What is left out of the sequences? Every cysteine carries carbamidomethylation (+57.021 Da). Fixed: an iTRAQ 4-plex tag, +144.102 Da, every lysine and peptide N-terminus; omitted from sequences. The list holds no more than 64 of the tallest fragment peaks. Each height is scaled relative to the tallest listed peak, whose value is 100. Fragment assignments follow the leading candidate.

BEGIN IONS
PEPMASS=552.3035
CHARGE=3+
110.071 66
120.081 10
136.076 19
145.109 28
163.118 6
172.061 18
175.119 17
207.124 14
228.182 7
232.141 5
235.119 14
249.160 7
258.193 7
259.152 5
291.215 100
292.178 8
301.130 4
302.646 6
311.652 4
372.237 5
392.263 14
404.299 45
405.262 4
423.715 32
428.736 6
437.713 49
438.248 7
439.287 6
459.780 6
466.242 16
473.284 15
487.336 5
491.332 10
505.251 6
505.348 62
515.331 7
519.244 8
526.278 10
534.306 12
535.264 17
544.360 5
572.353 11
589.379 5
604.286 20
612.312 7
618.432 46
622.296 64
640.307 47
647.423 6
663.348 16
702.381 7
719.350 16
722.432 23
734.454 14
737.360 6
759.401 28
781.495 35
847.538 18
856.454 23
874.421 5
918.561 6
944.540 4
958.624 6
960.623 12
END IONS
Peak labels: 291.215 y1; 110.071 immonium H; 622.296 b5-H2O; 505.348 y3; 437.713 b7^2; 640.307 b5; 618.432 y4; 404.299 y2; 781.495 y5; 145.109 whole tag; 136.076 immonium Y; 535.264 b4-H2O; 719.350 b6-H2O; 466.242 b3; 207.124 PH-CO internal; 235.119 PH internal; 120.081 immonium F; 519.244 b8^2; 438.248 a3; 612.312 a5; 737.360 b6; 459.780 y6^2; 918.561 y6; 874.421 b7; 232.141 b1; 487.336 y3-H2O; 301.130 HY internal
Assignment: SSFSSPHYITLK
ID confidence: 0.99
Lower-ranked matches: nothing close
Mods: only the fixed ones | Molecular formula: C71[13C]6H119N17[15N]2O21 | Monoisotopic mass: 1653.8970 Da | Mass error: -5.0 ppm | Intensity explained: 63% | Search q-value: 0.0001 | Precursor neutral mass: 1653.889 Da | Specificity: one end was not made by the enzyme | Order not shown by the fragments: S2-F3

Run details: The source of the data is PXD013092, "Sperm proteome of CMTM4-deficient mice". Taxonomy: Mus musculus. Conditions of this sample: material: sperm; itraq mix: Cmtm4 knockout and wild type. The peptides come from proteins digested with trypsin. Acquisition was done on Q Exactive.